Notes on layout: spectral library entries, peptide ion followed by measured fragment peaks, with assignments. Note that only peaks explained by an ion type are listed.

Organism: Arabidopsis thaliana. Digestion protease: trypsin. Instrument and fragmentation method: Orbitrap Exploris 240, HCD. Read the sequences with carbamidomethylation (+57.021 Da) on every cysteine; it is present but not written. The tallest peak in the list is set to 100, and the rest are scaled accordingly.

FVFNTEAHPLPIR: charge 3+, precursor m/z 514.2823
803.492|5 [y7]
732.449|7 [y6]
647.862|9 [y11++]
595.396|18 [y5]
574.320|4 [y10++]
517.289|5 [y9++]
288.204|26 [y2]
247.146|7 [b2]
219.150|34 [a2]
175.120|22 [y1]
120.081|100 [immonium F]
110.072|11 [immonium H]
Chance of being right: 0.99

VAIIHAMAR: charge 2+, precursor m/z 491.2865
882.498|9 [y8]
811.462|20 [y7]
698.379|46 [y6]
585.295|72 [y5]
482.285|49 [p-H2O++]
448.236|40 [y4]
441.754|16 [y8++]
406.234|13 [y7++]
377.199|7 [y3]
349.693|24 [y6++]
293.151|52 [y5++]
284.198|27 [b3]
175.119|63 [y1]
171.114|36 [b2]
158.093|10 [y1-NH3]
143.118|25 [a2]
112.087|6 [immonium R-NH3]
110.072|100 [immonium H]
Chance of being right: 0.99

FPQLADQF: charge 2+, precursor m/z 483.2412
672.337|9 [b6]
557.311|8 [b5]
529.315|3 [a5]
525.268|5 [int(PQLAD)]
486.272|11 [b4]
458.276|5 [a4]
410.238|4 [int(PQLA)]
392.147|2 [y3-NH3]
373.187|8 [b3]
339.205|9 [int(PQL)]
277.119|13 [y2-NH3]
276.135|4 [y2-H2O]
245.130|5 [b2]
244.094|4 [int(DQ)]
226.119|15 [int(PQ)]
217.134|5 [a2]
198.124|2 [int(PQ-CO)]
187.072|4 [int(AD)]
166.087|42 [y1]
159.077|2 [int(AD-CO)]
120.081|100 [immonium F]
Chance of being right: 0.99